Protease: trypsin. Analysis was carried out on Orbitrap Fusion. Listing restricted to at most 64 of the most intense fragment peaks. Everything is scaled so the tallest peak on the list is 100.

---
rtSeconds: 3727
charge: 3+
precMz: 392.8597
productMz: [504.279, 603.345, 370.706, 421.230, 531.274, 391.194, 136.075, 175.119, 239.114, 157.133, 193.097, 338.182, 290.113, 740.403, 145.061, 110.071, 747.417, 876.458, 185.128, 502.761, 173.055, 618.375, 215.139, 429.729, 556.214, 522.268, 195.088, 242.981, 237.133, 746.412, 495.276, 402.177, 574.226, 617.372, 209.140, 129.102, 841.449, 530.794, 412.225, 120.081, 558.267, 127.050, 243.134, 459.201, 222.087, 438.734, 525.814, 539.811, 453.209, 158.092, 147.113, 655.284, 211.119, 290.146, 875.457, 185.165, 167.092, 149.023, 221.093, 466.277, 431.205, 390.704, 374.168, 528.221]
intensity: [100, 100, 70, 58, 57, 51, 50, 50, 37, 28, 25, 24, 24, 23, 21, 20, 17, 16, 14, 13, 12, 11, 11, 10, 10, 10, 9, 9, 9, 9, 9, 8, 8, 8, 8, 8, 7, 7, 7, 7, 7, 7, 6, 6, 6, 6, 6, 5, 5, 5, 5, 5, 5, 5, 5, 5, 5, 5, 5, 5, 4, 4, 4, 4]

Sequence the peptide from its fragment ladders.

Taking the precursor at m/z 392.8597 with its charge of 3+, we get a neutral mass of 1175.557 Da.

y ladder (C-terminus first), start = water + proton (19.018):
y1 175.119: +156.101 = R
y2 290.146: +115.027 = D
y3 391.194: +101.048 = T
y4 504.279: +113.085 = L/I
y5 603.345: +99.066 = V
y6 740.403: +137.058 = H
y7 841.449: +101.046 = T
From the last y ion up to MH+: 335.12 = a gap, not read here

b ladder, starting at 1.007 for a proton, read from the N-terminus:
b2 173.055: +172.048 = possibly D + G
b 574.226: +401.171 = a gap, not read here

The complement of y 841.449 lies 163.07 from b 173.055: Y

That gives {172.048}YTHVLTDR; these steps do not settle the rest. Mass does not tell L from I, so L stands for either.

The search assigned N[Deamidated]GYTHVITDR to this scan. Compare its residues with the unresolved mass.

The gap of 172.048 is N[Deamidated]G, calculated 172.048.
Whole peptide: calculated 1175.557 Da, measured 1175.557.

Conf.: 0.99
Peak assignments:
imm(H): 110.071
imm(Y): 136.075
a2: 145.061
y1-NH3: 158.092
b2: 173.055
y1: 175.119
int GY-CO: 193.097
int HV-CO: 209.140
int TH-CO: 211.119
int IT: 215.139
int GY: 221.093
int HV: 237.133
int TH: 239.114
y2: 290.146
int THV: 338.182
y6(2+): 370.706
y3-NH3: 374.168
y3: 391.194
int YTH: 402.177
y7-H2O(2+): 412.225
y7(2+): 421.230
int GYTH: 459.201
y8(2+): 502.761
y4: 504.279
y9-H2O(2+): 522.268
y9(2+): 531.274
b5-H2O: 556.214
b5: 574.226
y5: 603.345
b6-H2O: 655.284
y6: 740.403
y7: 841.449